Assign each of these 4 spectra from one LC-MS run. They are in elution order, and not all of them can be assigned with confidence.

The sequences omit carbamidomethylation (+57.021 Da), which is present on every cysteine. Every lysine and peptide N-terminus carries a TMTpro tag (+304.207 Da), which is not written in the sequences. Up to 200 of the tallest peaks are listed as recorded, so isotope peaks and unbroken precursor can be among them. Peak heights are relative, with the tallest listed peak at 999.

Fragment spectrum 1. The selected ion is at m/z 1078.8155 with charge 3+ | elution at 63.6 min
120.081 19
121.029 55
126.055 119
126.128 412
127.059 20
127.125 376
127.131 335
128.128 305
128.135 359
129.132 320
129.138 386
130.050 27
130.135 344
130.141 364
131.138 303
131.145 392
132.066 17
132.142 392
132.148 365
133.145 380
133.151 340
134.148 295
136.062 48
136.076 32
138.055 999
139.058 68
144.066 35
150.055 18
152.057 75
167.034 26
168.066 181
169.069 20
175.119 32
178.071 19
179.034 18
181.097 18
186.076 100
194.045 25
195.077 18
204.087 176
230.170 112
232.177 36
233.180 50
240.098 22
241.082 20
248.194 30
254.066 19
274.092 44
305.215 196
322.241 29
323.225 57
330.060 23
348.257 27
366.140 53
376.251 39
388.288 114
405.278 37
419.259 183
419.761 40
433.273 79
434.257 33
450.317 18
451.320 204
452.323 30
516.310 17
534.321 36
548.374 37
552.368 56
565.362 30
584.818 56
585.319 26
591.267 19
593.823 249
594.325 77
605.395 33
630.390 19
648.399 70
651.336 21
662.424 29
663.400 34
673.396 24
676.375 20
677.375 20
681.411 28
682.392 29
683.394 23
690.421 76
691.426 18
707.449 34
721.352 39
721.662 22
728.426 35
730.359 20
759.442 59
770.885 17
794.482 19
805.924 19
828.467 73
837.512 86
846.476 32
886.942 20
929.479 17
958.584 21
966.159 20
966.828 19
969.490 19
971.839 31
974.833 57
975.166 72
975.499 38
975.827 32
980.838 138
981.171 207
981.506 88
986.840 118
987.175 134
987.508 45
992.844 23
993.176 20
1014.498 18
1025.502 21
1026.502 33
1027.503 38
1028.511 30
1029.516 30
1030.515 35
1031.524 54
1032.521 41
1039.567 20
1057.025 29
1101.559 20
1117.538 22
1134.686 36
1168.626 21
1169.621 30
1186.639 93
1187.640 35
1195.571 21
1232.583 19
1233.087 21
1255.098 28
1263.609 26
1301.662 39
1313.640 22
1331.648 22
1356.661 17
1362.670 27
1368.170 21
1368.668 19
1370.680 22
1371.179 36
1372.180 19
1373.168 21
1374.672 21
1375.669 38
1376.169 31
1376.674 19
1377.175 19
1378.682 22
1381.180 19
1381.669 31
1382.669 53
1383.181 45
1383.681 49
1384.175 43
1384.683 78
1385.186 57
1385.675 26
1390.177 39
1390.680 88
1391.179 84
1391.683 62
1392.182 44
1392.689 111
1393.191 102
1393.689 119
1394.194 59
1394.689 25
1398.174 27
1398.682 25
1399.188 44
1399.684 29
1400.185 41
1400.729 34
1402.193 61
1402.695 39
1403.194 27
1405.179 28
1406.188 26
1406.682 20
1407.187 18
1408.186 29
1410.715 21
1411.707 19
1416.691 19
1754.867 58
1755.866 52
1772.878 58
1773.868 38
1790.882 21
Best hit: QTRS[+79.9663]SGS[+79.9663]ET[+79.9663]EQVVDFSDRETK 0.35; or QTRS[+79.9663]S[+79.9663]GS[+79.9663]ETEQVVDFSDRETK 0.30; or QTRS[+79.9663]S[+79.9663]GSET[+79.9663]EQVVDFSDRETK 0.20; or QTRSS[+79.9663]GS[+79.9663]ET[+79.9663]EQVVDFSDRETK 0.10
Localization is not certain.
From protein: Histone acetyltransferase KAT7 (Kat7, Q5SVQ0); Neutral mass: 3233.425 Da
Fragment annotation for the first candidate: 451.320 (y1 +K) | 552.368 (y2 +T) | 681.411 (y3 +E) | 837.512 (y4 +R) | 419.259 (y4++) | 1039.567 (y6 +SD) | 1186.639 (y7 +F) | 593.823 (y7++) | 1301.662 (y8 +D) | 651.336 (y8++) | 1400.729 (y9 +V) | 433.273 (b1 +Q) | 534.321 (b2 +T) | 690.421 (b3 +R) | 663.400 (y3-H2O) | 1168.626 (y7-H2O) | 1169.621 (y7-NH3) | 584.818 (y7-H2O++) | 805.924 (y11-NH3++) | 516.310 (b2-H2O) | 673.396 (b3-NH3) | 759.442 (b4-H3PO4) | 846.476 (b5-H3PO4) | 405.278 (a1) | 662.424 (a3) | 120.081 (F immonium) | 305.215 (tag ion) | 126.128 (reporter) | 127.125 (reporter) | 127.131 (reporter) | 128.128 (reporter) | 128.135 (reporter) | 129.132 (reporter) | 129.138 (reporter) | 130.135 (reporter) | 130.141 (reporter) | 131.138 (reporter) | 131.145 (reporter) | 132.142 (reporter) | 132.148 (reporter) | 133.145 (reporter) | 133.151 (reporter) | 134.148 (reporter) | 419.761 (y4++ M+1) | 452.323 (y1 M+1) | 585.319 (y7-H2O++ M+1) | 594.325 (y7++ M+1) | 691.426 (b3 M+1) | 1187.640 (y7 M+1)

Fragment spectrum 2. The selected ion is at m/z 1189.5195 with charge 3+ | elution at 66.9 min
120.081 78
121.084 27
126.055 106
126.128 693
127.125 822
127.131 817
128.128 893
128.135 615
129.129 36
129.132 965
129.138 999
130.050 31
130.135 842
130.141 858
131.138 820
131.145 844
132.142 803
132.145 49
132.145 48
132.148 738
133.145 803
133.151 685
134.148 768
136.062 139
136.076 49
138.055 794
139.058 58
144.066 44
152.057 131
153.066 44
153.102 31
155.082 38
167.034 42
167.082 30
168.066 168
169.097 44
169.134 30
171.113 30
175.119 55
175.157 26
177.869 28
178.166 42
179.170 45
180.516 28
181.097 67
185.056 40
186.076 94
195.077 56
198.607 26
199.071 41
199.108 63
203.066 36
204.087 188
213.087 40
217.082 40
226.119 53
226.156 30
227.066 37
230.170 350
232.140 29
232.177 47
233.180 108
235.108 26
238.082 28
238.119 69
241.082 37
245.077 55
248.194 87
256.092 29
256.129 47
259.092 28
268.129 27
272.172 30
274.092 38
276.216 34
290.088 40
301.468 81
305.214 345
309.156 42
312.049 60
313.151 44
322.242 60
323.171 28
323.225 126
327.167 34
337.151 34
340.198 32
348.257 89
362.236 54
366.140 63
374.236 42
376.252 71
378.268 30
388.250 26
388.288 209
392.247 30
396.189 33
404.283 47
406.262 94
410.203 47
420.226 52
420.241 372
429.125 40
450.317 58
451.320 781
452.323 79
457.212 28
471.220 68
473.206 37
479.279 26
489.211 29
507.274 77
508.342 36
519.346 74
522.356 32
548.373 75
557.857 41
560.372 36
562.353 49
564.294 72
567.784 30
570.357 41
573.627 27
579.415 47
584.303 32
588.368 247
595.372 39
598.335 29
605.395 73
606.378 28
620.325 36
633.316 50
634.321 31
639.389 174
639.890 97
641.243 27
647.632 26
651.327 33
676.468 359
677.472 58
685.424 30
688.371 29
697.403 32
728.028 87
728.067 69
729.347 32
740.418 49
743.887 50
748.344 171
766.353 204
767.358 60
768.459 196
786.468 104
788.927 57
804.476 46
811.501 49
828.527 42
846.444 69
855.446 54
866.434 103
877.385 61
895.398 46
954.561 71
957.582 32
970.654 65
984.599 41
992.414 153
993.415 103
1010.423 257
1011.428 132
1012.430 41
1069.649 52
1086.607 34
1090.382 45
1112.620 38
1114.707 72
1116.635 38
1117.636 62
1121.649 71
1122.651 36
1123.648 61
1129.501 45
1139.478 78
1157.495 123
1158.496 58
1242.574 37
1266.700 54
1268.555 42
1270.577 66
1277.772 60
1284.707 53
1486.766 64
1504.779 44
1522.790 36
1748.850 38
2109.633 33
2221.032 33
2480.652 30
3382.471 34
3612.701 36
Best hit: DSGSDEDFLM[+15.9949]EDDDDS[+79.9663]DYGSSKK selected as M+1 0.99
Mods: oxidation on M10 and phosphorylation on S16; Calculated monoisotopic mass: 3564.5433 Da; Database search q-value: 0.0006; From protein: Nuclear ubiquitous casein and cyclin-dependent kinase substrate 1 (Nucks1, Q80XU3); Neutral mass: 3565.537 Da (M+1 peak); Residues whose order the peaks leave open: M10-D17, G19-S20, S21-K22
Fragment annotation: 451.320 (y1 +K) | 970.654 (y3 +SK) | 1114.707 (y5 +GS) | 557.857 (y5++) | 1277.772 (y6 +Y) | 639.389 (y6++) | 420.241 (b1 +D) | 507.274 (b2 +S) | 564.294 (b3 +G) | 651.327 (b4 +S) | 766.353 (b5 +D) | 895.398 (b6 +E) | 1010.423 (b7 +D) | 1157.495 (b8 +F) | 1270.577 (b9 +L) | 788.927 (y9-H3PO4++) | 846.444 (y10-H3PO4++) | 633.316 (b4-H2O) | 748.344 (b5-H2O) | 877.385 (b6-H2O) | 992.414 (b7-H2O) | 1139.478 (b8-H2O) | 392.247 (a1) | 479.279 (a2) | 1129.501 (a8) | 1242.574 (a9) | 120.081 (F immonium) | 136.076 (Y immonium) | 305.214 (tag ion) | 126.128 (reporter) | 127.125 (reporter) | 127.131 (reporter) | 128.128 (reporter) | 128.135 (reporter) | 129.129 (reporter) | 129.132 (reporter) | 129.138 (reporter) | 130.135 (reporter) | 130.141 (reporter) | 131.138 (reporter) | 131.145 (reporter) | 132.142 (reporter) | 132.145 (reporter) | 132.145 (reporter) | 132.148 (reporter) | 133.145 (reporter) | 133.151 (reporter) | 134.148 (reporter) | 452.323 (y1 M+1) | 634.321 (b4-H2O M+1) | 639.890 (y6++ M+1) | 767.358 (b5 M+1) | 993.415 (b7-H2O M+1) | 1011.428 (b7 M+1) | 1012.430 (b7 M+2) | 1158.496 (b8 M+1)

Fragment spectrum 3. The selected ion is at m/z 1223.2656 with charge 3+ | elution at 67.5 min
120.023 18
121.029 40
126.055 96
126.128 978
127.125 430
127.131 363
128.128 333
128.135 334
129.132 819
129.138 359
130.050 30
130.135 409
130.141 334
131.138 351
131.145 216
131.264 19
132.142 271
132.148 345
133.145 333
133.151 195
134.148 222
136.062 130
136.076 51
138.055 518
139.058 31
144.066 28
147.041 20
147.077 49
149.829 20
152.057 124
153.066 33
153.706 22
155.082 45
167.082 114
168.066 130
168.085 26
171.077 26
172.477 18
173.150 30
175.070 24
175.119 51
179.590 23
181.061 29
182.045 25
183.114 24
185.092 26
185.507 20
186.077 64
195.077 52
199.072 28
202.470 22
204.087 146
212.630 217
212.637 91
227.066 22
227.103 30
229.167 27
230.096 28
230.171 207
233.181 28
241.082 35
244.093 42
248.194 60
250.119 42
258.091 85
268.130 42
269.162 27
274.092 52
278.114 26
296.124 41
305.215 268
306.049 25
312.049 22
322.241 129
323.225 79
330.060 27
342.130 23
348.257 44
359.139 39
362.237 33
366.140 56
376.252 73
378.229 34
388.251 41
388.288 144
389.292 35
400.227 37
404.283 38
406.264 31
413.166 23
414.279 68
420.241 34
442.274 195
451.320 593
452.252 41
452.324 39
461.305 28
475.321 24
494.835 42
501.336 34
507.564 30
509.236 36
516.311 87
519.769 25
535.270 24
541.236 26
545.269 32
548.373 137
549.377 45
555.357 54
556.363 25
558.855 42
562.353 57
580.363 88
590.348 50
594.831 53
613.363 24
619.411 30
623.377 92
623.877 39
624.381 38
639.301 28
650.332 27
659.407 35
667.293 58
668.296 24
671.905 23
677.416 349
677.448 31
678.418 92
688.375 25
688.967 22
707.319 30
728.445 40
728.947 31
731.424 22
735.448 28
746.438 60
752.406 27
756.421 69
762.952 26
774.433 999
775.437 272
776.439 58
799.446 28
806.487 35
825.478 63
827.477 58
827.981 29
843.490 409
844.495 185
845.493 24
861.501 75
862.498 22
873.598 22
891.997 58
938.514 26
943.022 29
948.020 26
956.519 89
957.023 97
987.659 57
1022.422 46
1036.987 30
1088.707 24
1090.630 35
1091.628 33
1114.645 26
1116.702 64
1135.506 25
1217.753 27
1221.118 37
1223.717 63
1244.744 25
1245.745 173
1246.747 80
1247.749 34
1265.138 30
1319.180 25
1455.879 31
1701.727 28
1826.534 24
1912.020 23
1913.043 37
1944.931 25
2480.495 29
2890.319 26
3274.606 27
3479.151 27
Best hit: HIKEEPLS[+79.9663]EEEPCTSTAVPS[+79.9663]PEK selected as M+1 0.95
Mods: phosphorylation on S8 and phosphorylation on S20; Calculated monoisotopic mass: 3665.7759 Da; From protein: Nucleolar protein 58 (Nop58, Q6DFW4); Neutral mass: 3666.775 Da (M+1 peak); Residues whose order the peaks leave open: S8-T14, S15-S20
Fragment annotation: 451.320 (y1 +K) | 580.363 (y2 +E) | 677.416 (y3 +P) | 650.332 (y9++) | 442.274 (b1 +H) | 555.357 (b2 +I) | 987.659 (b3 +K) | 1116.702 (b4 +E) | 558.855 (b4++) | 1245.745 (b5 +E) | 623.377 (b5++) | 671.905 (b6++ +P) | 1455.879 (b7 +L) | 728.445 (b7++) | 562.353 (y2-H2O) | 659.407 (y3-H2O) | 746.438 (y4-H3PO4) | 843.490 (y5-H3PO4) | 1114.645 (y8-H3PO4) | 762.952 (b8-H3PO4++) | 827.477 (b9-H3PO4++) | 891.997 (b10-H3PO4++) | 1912.020 (b11-H3PO4) | 956.519 (b11-H3PO4++) | 1265.138 (b17-H3PO4++) | 414.279 (a1) | 1088.707 (a4) | 1217.753 (a5) | 359.139 (int. PCT) | 305.215 (tag ion) | 126.128 (reporter) | 127.125 (reporter) | 127.131 (reporter) | 128.128 (reporter) | 128.135 (reporter) | 129.132 (reporter) | 129.138 (reporter) | 130.135 (reporter) | 130.141 (reporter) | 131.138 (reporter) | 131.145 (reporter) | 132.142 (reporter) | 132.148 (reporter) | 133.145 (reporter) | 133.151 (reporter) | 134.148 (reporter) | 452.324 (y1 M+1) | 556.363 (b2 M+1) | 623.877 (b5++ M+1) | 624.381 (b5++ M+2) | 678.418 (y3 M+1) | 728.947 (b7++ M+1) | 827.981 (b9-H3PO4++ M+1) | 844.495 (y5-H3PO4 M+1) | 845.493 (y5-H3PO4 M+2) | 957.023 (b11-H3PO4++ M+1) | 1246.747 (b5 M+1) | 1247.749 (b5 M+2)

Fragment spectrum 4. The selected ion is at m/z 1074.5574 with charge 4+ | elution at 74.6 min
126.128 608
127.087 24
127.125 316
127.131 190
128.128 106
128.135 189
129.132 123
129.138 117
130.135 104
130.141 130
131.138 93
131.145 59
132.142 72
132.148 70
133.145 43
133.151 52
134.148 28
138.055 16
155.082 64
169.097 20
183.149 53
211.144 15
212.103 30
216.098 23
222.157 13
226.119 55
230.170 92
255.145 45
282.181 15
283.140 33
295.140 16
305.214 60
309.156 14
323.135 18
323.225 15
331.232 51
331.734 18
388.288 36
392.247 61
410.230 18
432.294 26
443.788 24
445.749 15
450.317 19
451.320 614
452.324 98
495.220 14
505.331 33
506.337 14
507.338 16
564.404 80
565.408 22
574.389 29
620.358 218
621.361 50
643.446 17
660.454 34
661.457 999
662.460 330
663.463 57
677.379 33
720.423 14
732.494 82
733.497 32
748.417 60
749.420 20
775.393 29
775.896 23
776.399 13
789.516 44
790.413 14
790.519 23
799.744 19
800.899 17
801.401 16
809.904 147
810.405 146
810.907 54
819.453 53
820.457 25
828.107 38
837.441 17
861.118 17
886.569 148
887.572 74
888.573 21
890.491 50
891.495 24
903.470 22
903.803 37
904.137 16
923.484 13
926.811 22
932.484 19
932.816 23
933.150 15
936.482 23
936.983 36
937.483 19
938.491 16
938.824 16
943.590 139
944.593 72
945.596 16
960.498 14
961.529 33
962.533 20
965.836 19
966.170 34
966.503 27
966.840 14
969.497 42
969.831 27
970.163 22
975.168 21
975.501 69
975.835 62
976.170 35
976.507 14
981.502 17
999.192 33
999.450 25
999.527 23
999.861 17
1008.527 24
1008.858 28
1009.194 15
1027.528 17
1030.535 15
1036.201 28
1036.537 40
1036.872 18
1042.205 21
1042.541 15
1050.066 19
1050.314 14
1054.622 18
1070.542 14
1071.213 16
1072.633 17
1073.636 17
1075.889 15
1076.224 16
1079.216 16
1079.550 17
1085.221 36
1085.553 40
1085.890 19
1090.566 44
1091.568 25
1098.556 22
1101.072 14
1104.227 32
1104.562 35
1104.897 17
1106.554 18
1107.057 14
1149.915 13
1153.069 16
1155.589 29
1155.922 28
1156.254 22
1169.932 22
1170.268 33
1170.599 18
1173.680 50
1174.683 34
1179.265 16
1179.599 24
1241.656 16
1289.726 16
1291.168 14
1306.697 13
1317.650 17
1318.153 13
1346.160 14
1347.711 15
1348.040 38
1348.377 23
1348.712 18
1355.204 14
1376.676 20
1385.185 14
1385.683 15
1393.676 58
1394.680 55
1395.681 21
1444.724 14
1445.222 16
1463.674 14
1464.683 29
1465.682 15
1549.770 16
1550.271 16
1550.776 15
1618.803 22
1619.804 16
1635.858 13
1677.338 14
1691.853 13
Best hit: SLDGAAAAESTDRS[+79.9663]PRPTSAPAIAQSQVTEGPGAPIK selected as M+2 0.90; or SLDGAAAAESTDRS[+79.9663]PRPTSAPAIAQ[+0.9840]SQVTEGPGAPIK selected as M+1 0.05
The extra dalton could be deamidation or an isotope peak.
Mods: phosphorylation on S14; Calculated monoisotopic mass: 4292.1935 Da; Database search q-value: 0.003; From protein: Protein 4.1 (Epb41, P48193); Neutral mass: 4294.200 Da (M+2 peak); Residues whose order the peaks leave open: S10-D12, S14-V28
Fragment annotation for the first candidate: 451.320 (y1 +K) | 564.404 (y2 +I) | 661.457 (y3 +P) | 331.232 (y3++) | 732.494 (y4 +A) | 789.516 (y5 +G) | 886.569 (y6 +P) | 443.788 (y6++) | 943.590 (y7 +G) | 1072.633 (y8 +E) | 1173.680 (y9 +T) | 392.247 (b1 +S) | 505.331 (b2 +L) | 620.358 (b3 +D) | 677.379 (b4 +G) | 748.417 (b5 +A) | 819.453 (b6 +A) | 890.491 (b7 +A) | 961.529 (b8 +A) | 1090.566 (b9 +E) | 1393.676 (b12 +STD) | 1549.770 (b13 +R) | 775.393 (b13++) | 643.446 (y3-H2O) | 1054.622 (y8-H2O) | 1618.803 (b14-H3PO4) | 809.904 (b14-H3PO4++) | 936.482 (b16-H3PO4++) | 720.423 (a5) | 127.087 (int. GP-CO) | 155.082 (int. GP) | 169.097 (int. AP) | 183.149 (int. PI-CO) | 211.144 (int. PI) | 212.103 (int. GPG) | 216.098 (int. QS) | 226.119 (int. PGA) | 282.181 (int. PAI) | 283.140 (int. GPGA) | 305.214 (tag ion) | 126.128 (reporter) | 127.125 (reporter) | 127.131 (reporter) | 128.128 (reporter) | 128.135 (reporter) | 129.132 (reporter) | 129.138 (reporter) | 130.135 (reporter) | 130.141 (reporter) | 131.138 (reporter) | 131.145 (reporter) | 132.142 (reporter) | 132.148 (reporter) | 133.145 (reporter) | 133.151 (reporter) | 134.148 (reporter) | 331.734 (y3++ M+1) | 452.324 (y1 M+1) | 506.337 (b2 M+1) | 507.338 (b2 M+2) | 565.408 (y2 M+1) | 621.361 (b3 M+1) | 662.460 (y3 M+1) | 663.463 (y3 M+2) | 733.497 (y4 M+1) | 749.420 (b5 M+1) | 775.896 (b13++ M+1) | 776.399 (b13++ M+2) | 790.519 (y5 M+1) | 810.405 (b14-H3PO4++ M+1) | 810.907 (b14-H3PO4++ M+2) | 820.457 (b6 M+1) | 887.572 (y6 M+1) | 888.573 (y6 M+2) | 891.495 (b7 M+1) | 936.983 (b16-H3PO4++ M+1) | 937.483 (b16-H3PO4++ M+2) | 944.593 (y7 M+1) | 945.596 (y7 M+2) | 962.533 (b8 M+1) | 1073.636 (y8 M+1) | 1091.568 (b9 M+1) | 1174.683 (y9 M+1) | 1394.680 (b12 M+1) | 1395.681 (b12 M+2) | 1550.776 (b13 M+1) | 1619.804 (b14-H3PO4 M+1)

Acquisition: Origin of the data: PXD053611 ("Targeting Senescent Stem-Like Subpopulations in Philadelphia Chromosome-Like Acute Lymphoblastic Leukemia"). Derived from Mus musculus. Conditions of this sample: run type: fraction series; material: leukemia cells from xenograft; health: CRLF2-rearranged Ph-like B-cell acute lymphoblastic leukemia; treatment: ruxolitinib in vivo; extract: TiO2 phosphopeptide enrichment; mixed channels: ruxolitinib 0, 3, 7, 28, 56 days in two xenograft models; fraction: 11. Proteins were proteolysed with trypsin. Peptides were fragmented with HCD and the spectra were recorded on Q Exactive HF.